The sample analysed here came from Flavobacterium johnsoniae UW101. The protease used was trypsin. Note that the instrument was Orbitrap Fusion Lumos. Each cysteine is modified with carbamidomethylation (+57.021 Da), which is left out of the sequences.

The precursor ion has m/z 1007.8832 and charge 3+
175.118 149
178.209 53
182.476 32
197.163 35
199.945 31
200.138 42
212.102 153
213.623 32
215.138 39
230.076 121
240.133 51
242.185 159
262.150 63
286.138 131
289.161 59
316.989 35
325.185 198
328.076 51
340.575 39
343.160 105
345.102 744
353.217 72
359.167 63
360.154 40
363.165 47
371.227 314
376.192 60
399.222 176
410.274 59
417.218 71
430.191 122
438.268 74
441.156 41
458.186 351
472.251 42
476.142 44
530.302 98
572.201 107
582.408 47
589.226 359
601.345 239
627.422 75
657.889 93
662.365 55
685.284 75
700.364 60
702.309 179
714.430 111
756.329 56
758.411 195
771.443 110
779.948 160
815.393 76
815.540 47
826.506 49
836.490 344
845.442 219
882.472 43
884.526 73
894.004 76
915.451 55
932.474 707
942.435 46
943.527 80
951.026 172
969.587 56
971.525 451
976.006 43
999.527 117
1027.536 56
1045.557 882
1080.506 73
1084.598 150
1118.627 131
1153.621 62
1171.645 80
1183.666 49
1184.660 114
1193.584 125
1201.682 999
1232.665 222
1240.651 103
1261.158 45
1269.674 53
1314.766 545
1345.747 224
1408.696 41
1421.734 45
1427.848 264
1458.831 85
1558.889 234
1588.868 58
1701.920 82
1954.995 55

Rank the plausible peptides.
IKEIPNLIFDHNEILNFSLLQLQNR
ID confidence: firm, 99%
Could also be: nothing close

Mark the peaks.
175.118 y1 | 242.185 b2 | 289.161 y2 | 353.217 b3-H2O | 371.227 b3 | 417.218 y3 | 530.302 y4 | 771.443 y6 | 884.526 y7 | 1118.627 y9 | 1183.666 b10 | 1232.665 y10 | 1261.158 y21-NH3++ | 1269.674 y21++ | 1345.747 y11 | 1458.831 y12 | 1701.920 y14

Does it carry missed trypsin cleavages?
n = 1; after K2.

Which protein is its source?
NUDIX hydrolase (Fjoh_0784, A5FLU6), residues 137 to 161.

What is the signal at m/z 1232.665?
Peak at m/z 1232.665, assigned y10: the last 10 residues (NFSLLQLQNR), charge 1+.

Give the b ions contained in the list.
b2, b3 and b10.